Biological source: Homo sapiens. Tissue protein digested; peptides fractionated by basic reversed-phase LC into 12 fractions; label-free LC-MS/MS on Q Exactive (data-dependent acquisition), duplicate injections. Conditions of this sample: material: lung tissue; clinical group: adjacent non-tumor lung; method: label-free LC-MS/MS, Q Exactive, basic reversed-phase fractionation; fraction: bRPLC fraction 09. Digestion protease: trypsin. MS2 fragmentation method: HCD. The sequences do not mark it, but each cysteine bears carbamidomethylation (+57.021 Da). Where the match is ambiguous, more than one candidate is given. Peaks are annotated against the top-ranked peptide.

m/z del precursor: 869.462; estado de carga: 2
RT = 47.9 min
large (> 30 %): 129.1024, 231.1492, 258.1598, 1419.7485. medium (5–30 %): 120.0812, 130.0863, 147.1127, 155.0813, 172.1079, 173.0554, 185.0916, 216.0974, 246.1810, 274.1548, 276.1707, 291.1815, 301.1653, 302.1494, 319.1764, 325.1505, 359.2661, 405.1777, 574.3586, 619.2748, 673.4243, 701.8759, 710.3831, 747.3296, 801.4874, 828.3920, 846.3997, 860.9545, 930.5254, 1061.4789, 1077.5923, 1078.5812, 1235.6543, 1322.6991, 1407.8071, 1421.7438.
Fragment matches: y(1) +K 147.1127; y(2) +V 246.1810; y(3) +L 359.2661; y(5) +SQ 574.3586; y(6) +V 673.4243; y(7) +Q 801.4874; y(8) +E 930.5254; y(9) +F 1077.5923; y(11) +GT 1235.6543; y(12) +S 1322.6991; y(13) +P 1419.7485; y(13)(2+) 710.3831; b(1) +(carb)-K 172.1079; b(2) +F 319.1764; y(1)-H2O 129.1024; y(1)-NH3 130.0863; b(2)-H2O 301.1653; b(2)-NH3 302.1494; a(2) 291.1815; precursor-NH3(2+) 860.9545; internal PS 185.0916; internal SQ 216.0974; internal FEQ 405.1777; internal PSGTFE 619.2748; imm(F) 120.0812
Peptide candidates: {"(carb)-KFPSGTFEQVSQLVK": "high"}
Theoretical neutral mass: 1736.9097 Da
Share of listed intensity explained: 70%
Protein's organism: Homo sapiens
Stretches of unproven order: G5-T6, S11-Q12